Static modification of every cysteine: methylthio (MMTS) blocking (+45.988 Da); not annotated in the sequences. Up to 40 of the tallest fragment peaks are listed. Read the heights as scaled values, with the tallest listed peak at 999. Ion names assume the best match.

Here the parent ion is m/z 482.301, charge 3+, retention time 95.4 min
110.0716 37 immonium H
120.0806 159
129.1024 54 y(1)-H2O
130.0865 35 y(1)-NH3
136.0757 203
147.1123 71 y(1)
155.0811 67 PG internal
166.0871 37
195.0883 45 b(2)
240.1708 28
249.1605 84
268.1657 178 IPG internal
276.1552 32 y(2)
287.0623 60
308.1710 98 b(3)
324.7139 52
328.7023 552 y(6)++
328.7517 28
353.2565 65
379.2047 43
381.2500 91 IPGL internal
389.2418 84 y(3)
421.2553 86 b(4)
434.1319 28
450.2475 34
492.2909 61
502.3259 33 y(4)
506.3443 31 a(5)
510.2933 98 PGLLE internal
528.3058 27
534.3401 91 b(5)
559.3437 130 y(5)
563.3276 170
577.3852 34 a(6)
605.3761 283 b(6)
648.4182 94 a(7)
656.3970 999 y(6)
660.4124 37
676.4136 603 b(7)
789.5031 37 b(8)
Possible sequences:
#1 GHLLLAAIPGLLEK (0.99)
Calculated mass: 1443.8813 Da | Bond coverage: 12 of 13 | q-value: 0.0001 | Taxon: Rattus norvegicus | Neutral mass: 1443.881 Da

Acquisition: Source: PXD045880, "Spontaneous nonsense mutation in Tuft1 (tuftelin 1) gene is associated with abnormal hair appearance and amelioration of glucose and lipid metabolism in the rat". The sample was prepared from Rattus norvegicus. Digestion: trypsin. Spectra from Orbitrap Exploris 480, fragmentation method HCD.